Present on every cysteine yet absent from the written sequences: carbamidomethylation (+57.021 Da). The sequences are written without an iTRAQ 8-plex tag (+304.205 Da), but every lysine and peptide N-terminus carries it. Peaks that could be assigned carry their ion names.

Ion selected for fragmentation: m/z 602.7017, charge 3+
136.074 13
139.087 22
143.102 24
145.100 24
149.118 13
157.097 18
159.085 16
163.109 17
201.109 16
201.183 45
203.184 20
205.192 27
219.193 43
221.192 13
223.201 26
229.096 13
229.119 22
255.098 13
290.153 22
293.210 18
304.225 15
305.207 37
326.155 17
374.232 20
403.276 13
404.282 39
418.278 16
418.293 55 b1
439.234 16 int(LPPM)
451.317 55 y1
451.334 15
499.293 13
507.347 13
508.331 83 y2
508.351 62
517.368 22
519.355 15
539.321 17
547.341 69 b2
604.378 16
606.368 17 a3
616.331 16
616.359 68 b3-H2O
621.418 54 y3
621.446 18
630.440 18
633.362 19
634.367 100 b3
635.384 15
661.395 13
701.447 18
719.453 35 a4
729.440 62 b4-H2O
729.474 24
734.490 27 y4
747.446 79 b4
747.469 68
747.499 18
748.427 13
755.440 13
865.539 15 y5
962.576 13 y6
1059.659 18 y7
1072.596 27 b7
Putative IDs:
#1 IESLPPMIIGK: 0.99
Modifications: only the fixed ones | Molecular formula: C69[13C]14H144N18[15N]2O21S | Calculated monoisotopic mass: 1805.0946 Da | Intensity explained: 44% | Backbone bonds with an ion: 10 of 10 | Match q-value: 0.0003 | Protein match: Leucine rich repeat containing 57 (LRRC57, A0ABI7XS16) | Measured neutral mass: 1805.083 Da | Residues whose order the peaks leave open: none

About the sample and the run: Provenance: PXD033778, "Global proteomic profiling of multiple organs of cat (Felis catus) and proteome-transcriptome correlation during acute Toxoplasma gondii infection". Source species: Felis catus. The proteins were cleaved with trypsin. The instrument in this experiment was TripleTOF 5600.